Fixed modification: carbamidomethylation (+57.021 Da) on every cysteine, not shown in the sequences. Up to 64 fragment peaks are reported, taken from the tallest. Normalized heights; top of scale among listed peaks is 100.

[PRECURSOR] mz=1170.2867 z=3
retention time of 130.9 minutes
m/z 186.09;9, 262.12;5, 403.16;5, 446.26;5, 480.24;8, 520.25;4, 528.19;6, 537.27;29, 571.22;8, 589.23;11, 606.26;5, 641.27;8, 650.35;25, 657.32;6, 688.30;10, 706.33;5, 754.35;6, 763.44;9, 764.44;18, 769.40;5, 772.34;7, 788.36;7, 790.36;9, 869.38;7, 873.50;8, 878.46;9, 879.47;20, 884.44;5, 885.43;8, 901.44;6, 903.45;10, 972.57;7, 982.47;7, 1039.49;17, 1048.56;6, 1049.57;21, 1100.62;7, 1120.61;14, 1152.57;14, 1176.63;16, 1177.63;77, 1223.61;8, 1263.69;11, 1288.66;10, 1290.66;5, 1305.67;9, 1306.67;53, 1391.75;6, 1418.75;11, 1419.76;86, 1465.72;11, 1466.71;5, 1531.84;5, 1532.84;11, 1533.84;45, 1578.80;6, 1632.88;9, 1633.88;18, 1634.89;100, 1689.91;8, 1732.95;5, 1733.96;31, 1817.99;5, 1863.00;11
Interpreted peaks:
446.26	y4
520.25	b9²⁺
528.19	b4
641.27	b5
754.35	b6
869.38	b7
873.50	y8
972.57	y9
982.47	b8
1039.49	b9
1100.62	y10
1152.57	b10
1223.61	b11
1263.69	y11
1391.75	y12
1465.72	b13
1578.80	b14
1632.88	y14
1633.88	y14 M+1
1689.91	y15
1817.99	y16
Top hit: TCHEILDLGIAQNIIQGLQQYQVSNIIAEVK
Probability correct: 99%
Chemical formula: C154H254N42O49S | Theoretical neutral mass: 3507.8396 Da | Precursor mass error: -0.4 ppm | Share of listed intensity explained: 19% | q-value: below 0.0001 | Residues whose order the peaks leave open: T1-E4, Q12-N13, L18-Q19, S24-I27, A28-K31

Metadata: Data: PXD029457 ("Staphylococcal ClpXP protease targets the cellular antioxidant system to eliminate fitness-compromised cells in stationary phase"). This sample is of Staphylococcus aureus origin. Cleaved with trypsin. Mass spectrometer used: Orbitrap Fusion Lumos.